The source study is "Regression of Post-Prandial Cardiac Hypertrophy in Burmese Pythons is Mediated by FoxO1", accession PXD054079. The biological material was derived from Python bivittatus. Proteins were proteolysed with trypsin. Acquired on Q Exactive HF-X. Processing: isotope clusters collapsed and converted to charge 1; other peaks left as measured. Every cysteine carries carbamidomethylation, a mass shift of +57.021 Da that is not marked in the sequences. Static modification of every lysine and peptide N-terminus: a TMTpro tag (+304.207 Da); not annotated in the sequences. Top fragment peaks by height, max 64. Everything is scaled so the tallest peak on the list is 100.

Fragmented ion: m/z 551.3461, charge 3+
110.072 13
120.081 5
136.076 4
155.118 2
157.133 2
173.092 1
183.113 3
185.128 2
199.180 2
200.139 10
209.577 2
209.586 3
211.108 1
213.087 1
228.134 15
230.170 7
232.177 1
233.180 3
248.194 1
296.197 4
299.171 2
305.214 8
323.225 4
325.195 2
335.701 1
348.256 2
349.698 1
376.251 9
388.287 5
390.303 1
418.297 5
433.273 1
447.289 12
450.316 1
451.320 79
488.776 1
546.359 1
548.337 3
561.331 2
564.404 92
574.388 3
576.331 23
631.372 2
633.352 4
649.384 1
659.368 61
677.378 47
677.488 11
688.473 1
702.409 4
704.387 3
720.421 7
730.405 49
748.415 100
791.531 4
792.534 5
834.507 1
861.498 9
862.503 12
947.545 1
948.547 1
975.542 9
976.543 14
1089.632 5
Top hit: AAETALNILK - almost certain, 99%
PTMs: only the fixed ones
Elemental formula: C62[13C]14H132N14[15N]4O21
Monoisotopic mass: 1651.0166 Da
Precursor mass error: -0.0 ppm
Share of listed intensity explained: 81%
From protein: Interferon-inducible double-stranded RNA-dependent protein kinase activator A (PRKRA, A0A9F2R168)
Position in protein: 107-116
Organism: Python bivittatus
Peak annotations: {"157.13": "int AL-CO", "173.09": "int TA", "185.13": "int AL", "200.14": "int LN-CO", "228.13": "int LN", "299.17": "int ALN", "305.21": "intact tag", "348.26": "a1+", "376.25": "b1+", "447.29": "b2+", "451.32": "y1+", "548.34": "a3+", "564.40": "y2+", "576.33": "b3+", "649.38": "a4+", "659.37": "b4-H2O+", "677.38": "b4+", "677.49": "y3+", "720.42": "a5+", "730.41": "b5-H2O+", "748.42": "b5+", "791.53": "y4+", "861.50": "b6+", "947.55": "a7+", "948.55": "a7+ iso1", "975.54": "b7+"}